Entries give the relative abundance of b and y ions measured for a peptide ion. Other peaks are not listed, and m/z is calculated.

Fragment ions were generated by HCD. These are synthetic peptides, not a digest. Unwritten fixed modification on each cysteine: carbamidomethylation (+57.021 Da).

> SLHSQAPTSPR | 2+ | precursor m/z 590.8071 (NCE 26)
175.1190 1 y1
201.1234 1 b2
272.1717 4 y2
338.1823 26 b3
359.2037 2 y3
425.2143 7 b4
460.2514 1 y4
490.7491 100 y9^2
547.2911 4 y10^2
553.2729 9 b5
557.3042 26 y5
624.3100 17 b6
628.3413 18 y6
756.3999 12 y7
822.4105 1 b8
843.4319 39 y8
909.4424 2 b9
980.4908 4 y9

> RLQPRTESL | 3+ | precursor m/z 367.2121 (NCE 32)
132.1019 49 y1
219.1339 7 y2
270.1924 22 b2
326.2061 21 b5^2
376.7299 11 b6^2
398.2510 30 b3
441.2512 100 b7^2
484.7672 22 b8^2
702.3781 7 y6
881.4952 9 b7

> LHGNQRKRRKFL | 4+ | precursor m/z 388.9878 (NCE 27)
251.1503 8 b2
382.8954 3 b9^3
434.9337 42 y10^3
480.6200 100 y11^3
651.8969 3 y10^2

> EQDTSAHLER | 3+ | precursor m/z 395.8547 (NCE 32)
175.1190 51 y1
258.1085 4 b2
277.6559 87 y4^2
304.1616 34 y2
313.1745 30 y5^2
356.6905 48 y6^2
407.2143 29 y7^2
417.2456 100 y3
464.7278 15 y8^2
554.3045 86 y4
625.3416 45 y5
712.3737 51 y6
813.4213 4 y7

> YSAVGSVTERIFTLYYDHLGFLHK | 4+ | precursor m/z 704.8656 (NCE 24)
147.1128 5 y1
201.1201 5 y5^3
251.1026 33 b2
322.1397 12 b3
421.2082 10 b4
426.2480 7 y7^2
601.3456 5 y5
646.8248 4 y10^2
655.8406 4 b12^2
751.4003 4 y18^3
753.8906 5 y12^2
762.9065 3 b14^2
780.4109 13 y19^3
799.4181 100 y20^3
827.4248 5 y13^2
832.4409 50 y21^3
844.4381 3 b15^2
851.4886 3 y7
856.1199 98 y22^3
885.1306 38 y23^3
925.9698 5 b16^2
983.4833 4 b17^2
1198.6235 5 y20^2

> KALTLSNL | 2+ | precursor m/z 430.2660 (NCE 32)
132.1019 100 y1
200.1394 17 b2
246.1448 14 y2
313.2234 42 b3
414.2711 56 b4
527.3552 60 b5
614.3872 12 b6
728.4301 19 b7

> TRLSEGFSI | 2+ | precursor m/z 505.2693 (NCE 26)
132.1019 35 y1
219.1339 77 y2
258.1561 3 b2
294.1610 1 b5^2
322.6718 1 b6^2
366.2024 2 y3
371.2401 2 b3
396.2060 5 b7^2
423.2238 1 y4
439.7220 16 b8^2
458.2722 4 b4
552.2664 1 y5
587.3148 12 b5
639.2985 1 y6
644.3362 27 b6
752.3825 1 y7
791.4046 100 b7
878.4366 54 b8
908.4836 1 y8

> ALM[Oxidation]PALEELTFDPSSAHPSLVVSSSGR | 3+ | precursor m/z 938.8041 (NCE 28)
175.1190 4 y1
185.1284 30 b2
232.1404 2 y2
319.1725 1 y3
332.1638 45 b3
406.2045 2 y4
429.2166 9 b4
493.2365 9 y5
494.7747 2 y10^2
500.2537 15 b5
563.3042 4 y11^2
592.3049 7 y6
613.3378 14 b6
642.3387 3 y13^2
691.3734 6 y7
734.3812 72 y15^2
742.3804 7 b7
791.8947 20 y16^2
804.4574 2 y8
865.4288 24 y17^2
871.4230 11 b8
891.4894 3 y9
915.9527 38 y18^2
972.4947 22 y19^2
984.5070 5 b9
988.5422 49 y10
1037.0160 25 y20^2
1085.5547 4 b10
1101.5374 36 y21^2
1125.6011 11 y11
1158.0793 22 y22^2
1193.5979 8 y23^2
1242.1243 100 y24^2
1283.6703 5 y13
1315.6420 2 y25^2
1467.7550 28 y15
1582.7820 6 y16
1729.8503 3 y17

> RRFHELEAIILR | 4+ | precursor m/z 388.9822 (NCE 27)
175.1190 18 y1
201.1472 4 y3^2
242.7980 2 b5^3
288.2030 37 y2
299.1721 4 b4^2
323.5069 5 b7^3
363.6934 14 b5^2
401.2871 76 y3
420.2354 13 b6^2
484.7567 91 b7^2
514.3712 12 y4
520.2752 100 b8^2
576.8173 22 b9^2
585.4083 4 y5